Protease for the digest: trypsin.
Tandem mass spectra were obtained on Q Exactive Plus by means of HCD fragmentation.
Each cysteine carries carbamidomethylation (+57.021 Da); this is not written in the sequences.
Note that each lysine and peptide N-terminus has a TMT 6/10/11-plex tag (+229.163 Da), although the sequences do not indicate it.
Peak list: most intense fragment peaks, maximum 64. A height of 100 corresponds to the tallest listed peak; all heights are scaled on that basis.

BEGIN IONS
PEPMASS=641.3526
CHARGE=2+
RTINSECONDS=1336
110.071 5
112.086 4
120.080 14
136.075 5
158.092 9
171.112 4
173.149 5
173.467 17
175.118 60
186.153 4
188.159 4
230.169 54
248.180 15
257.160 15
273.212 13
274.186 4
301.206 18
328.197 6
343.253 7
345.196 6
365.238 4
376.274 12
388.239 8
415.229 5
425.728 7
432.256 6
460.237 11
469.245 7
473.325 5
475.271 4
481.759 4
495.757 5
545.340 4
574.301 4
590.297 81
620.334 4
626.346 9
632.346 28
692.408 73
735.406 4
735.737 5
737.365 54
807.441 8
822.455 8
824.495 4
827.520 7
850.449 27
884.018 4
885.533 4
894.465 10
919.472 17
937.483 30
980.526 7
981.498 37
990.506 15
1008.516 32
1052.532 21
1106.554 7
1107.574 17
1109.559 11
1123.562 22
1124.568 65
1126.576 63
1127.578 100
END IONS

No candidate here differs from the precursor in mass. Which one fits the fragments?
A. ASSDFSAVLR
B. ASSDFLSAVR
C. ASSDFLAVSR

The answer is B.

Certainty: 99%
Peak identities: 112.086 -> imm R-NH3, 120.080 -> imm F, 158.092 -> y1-NH3, 171.112 -> int AV, 175.118 -> y1, 230.169 -> intact tag, 257.160 -> y2-NH3, 273.212 -> a1, 274.186 -> y2, 301.206 -> b1, 328.197 -> y3-NH3, 388.239 -> b2, 415.229 -> y4-NH3, 432.256 -> y4, 475.271 -> b3, 545.340 -> y5, 590.297 -> b4, 632.346 -> prec-H2O²⁺, 692.408 -> y6, 737.365 -> b5, 807.441 -> y7, 822.455 -> a6, 850.449 -> b6, 894.465 -> y8, 919.472 -> b7-H2O, 937.483 -> b7, 980.526 -> a8, 981.498 -> y9, 990.506 -> b8-H2O, 1008.516 -> b8